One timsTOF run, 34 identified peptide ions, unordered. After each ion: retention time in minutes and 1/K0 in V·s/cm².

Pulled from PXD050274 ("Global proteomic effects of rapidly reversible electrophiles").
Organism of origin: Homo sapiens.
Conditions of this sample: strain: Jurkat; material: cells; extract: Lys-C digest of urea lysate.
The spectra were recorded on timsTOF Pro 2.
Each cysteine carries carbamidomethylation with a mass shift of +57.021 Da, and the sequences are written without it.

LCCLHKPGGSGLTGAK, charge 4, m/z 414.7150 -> 1/K0 0.762, RT 19.1 min
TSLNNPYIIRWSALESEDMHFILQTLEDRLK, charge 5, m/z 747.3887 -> 1/K0 0.956, RT 55.0 min
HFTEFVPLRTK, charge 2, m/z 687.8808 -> 1/K0 0.968, RT 27.4 min
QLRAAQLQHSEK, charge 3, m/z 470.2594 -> 1/K0 0.775, RT 15.2 min
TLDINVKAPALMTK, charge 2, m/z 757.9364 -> 1/K0 1.049, RT 33.4 min
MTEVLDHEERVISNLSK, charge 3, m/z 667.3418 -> 1/K0 0.911, RT 31.1 min
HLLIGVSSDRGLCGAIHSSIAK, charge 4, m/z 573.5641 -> 1/K0 0.865, RT 30.1 min
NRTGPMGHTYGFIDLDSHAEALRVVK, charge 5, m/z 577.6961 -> 1/K0 0.840, RT 32.2 min
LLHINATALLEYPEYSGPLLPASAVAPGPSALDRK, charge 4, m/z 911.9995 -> 1/K0 1.125, RT 45.0 min
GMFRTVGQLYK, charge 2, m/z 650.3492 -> 1/K0 0.978, RT 28.9 min
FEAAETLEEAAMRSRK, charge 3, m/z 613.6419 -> 1/K0 0.869, RT 30.0 min
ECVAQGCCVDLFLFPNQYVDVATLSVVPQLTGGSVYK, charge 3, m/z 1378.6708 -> 1/K0 1.195, RT 56.5 min
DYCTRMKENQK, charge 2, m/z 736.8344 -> 1/K0 0.948, RT 14.5 min
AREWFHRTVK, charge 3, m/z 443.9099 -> 1/K0 0.722, RT 17.7 min
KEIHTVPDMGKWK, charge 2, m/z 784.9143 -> 1/K0 1.013, RT 22.6 min
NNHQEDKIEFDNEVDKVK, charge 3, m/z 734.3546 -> 1/K0 0.959, RT 23.3 min
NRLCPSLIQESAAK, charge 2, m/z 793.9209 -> 1/K0 1.038, RT 25.4 min
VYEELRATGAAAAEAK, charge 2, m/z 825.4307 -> 1/K0 1.041, RT 23.9 min
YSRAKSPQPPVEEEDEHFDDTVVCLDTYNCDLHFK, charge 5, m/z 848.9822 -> 1/K0 1.050, RT 34.4 min
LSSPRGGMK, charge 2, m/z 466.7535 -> 1/K0 0.770, RT 14.2 min
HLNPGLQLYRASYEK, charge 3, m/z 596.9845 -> 1/K0 0.883, RT 26.8 min
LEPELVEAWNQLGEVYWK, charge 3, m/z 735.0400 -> 1/K0 0.914, RT 51.4 min
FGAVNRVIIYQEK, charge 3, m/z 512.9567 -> 1/K0 0.807, RT 28.7 min
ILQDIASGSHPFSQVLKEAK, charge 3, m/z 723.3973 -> 1/K0 0.966, RT 32.7 min
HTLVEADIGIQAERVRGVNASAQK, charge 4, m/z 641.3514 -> 1/K0 0.905, RT 27.8 min
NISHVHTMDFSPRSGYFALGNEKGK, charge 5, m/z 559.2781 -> 1/K0 0.866, RT 28.7 min
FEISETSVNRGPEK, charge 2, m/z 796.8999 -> 1/K0 1.019, RT 24.4 min
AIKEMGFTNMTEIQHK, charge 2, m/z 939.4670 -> 1/K0 1.155, RT 28.0 min
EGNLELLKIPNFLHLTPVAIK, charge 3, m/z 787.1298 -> 1/K0 0.995, RT 47.2 min
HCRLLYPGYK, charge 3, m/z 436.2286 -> 1/K0 0.772, RT 22.0 min
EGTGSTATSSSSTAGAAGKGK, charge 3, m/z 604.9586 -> 1/K0 0.855, RT 12.2 min
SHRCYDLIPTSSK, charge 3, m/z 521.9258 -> 1/K0 0.799, RT 22.6 min
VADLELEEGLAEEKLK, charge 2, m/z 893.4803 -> 1/K0 1.133, RT 34.1 min
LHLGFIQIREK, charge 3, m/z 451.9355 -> 1/K0 0.753, RT 31.8 min